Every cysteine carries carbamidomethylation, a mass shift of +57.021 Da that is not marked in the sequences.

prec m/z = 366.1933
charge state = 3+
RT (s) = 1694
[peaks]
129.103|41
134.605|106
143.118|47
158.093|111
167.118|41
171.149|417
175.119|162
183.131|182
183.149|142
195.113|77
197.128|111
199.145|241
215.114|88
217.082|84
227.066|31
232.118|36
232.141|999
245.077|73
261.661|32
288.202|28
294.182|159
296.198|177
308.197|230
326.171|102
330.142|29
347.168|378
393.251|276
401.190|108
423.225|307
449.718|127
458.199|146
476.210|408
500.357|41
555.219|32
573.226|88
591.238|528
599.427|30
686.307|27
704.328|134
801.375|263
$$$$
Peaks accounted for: 158.093 -> y1-NH3+, 167.118 -> internal-PP-CO, 171.149 -> a2+, 175.119 -> y1+, 195.113 -> internal-PP, 197.128 -> internal-VP, 199.145 -> b2+, 215.114 -> y2-NH3+, 217.082 -> internal-DE-CO, 227.066 -> internal-DE-H2O, 232.141 -> y2+, 245.077 -> internal-DE, 294.182 -> internal-VPP, 296.198 -> b3+, 308.197 -> internal-PPL, 326.171 -> internal-PLD, 330.142 -> y3-NH3+, 347.168 -> y3+, 393.251 -> b4+, 401.190 -> y7++, 423.225 -> internal-PPLD, 449.718 -> y8++, 458.199 -> y4-H2O+, 476.210 -> y4+, 573.226 -> y5-H2O+, 591.238 -> y5+, 686.307 -> y6-H2O+, 704.328 -> y6+, 801.375 -> y7+
Putative peptide: VVPPLDEDGR
How sure: 99%
Mods: none
Explained intensity: 89%
Cleavages seen: 8 of 9
Taxon: Homo sapiens
Neutral mass: 1095.558 Da

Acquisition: Organism: Homo sapiens. The protease used was trypsin. The experiment used HCD for fragmentation.